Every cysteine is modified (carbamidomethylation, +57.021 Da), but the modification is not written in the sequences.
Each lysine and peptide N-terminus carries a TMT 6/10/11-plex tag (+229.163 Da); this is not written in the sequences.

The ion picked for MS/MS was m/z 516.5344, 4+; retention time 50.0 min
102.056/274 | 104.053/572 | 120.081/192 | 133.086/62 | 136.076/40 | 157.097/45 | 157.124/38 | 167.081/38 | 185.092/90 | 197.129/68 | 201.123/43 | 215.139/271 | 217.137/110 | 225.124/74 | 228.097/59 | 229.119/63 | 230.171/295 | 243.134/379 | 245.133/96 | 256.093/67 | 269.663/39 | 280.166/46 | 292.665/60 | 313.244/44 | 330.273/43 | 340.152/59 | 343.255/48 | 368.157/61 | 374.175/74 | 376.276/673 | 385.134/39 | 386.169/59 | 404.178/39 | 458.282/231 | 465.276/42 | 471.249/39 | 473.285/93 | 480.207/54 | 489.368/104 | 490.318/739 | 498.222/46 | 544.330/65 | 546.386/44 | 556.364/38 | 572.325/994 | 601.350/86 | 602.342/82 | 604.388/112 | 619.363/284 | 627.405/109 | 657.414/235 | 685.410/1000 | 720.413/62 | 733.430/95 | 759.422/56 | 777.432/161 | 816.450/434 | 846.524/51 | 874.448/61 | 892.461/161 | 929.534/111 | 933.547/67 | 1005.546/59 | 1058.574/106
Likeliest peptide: LDNLMLELDGTENK
Reliability: 99%
Monoisotopic mass: 2062.1022 Da | Precursor mass error: +3.0 ppm | Matched intensity: 80% | Backbone bonds with an ion: 13 of 13 | Protein's organism: Rattus norvegicus | Neutral mass: 2062.108 Da | Residues whose order the peaks leave open: none
Marked peaks: 102.056 = imm E, 104.053 = imm M, 201.123 = internal-LD-CO, 215.139 = internal-LE-CO, 217.137 = internal-LM-CO, 225.124 = internal-LE-H2O, 229.119 = internal-LD, 230.171 = cleaved tag, 243.134 = internal-LE, 245.133 = internal-LM, 343.255 = b1, 374.175 = internal-MLE, 376.276 = y1, 458.282 = b2, 471.249 = internal-LELD, 490.318 = y2, 544.330 = a3, 572.325 = b3, 601.350 = y3-H2O, 602.342 = y3-NH3, 619.363 = y3, 657.414 = a4, 685.410 = b4, 720.413 = y4, 759.422 = y5-H2O, 777.432 = y5, 816.450 = b5, 874.448 = y6-H2O, 892.461 = y6, 929.534 = b6, 1005.546 = y7, 1058.574 = b7

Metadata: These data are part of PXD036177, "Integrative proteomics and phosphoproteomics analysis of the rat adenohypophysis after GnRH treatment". Sample from Rattus norvegicus. Experimental condition: material: adenohypophysis; multiplexed conditions: negative control and GnRH (gonadorelin) treated. Protease used: trypsin. Fragmentation by HCD; spectra measured on Q Exactive HF.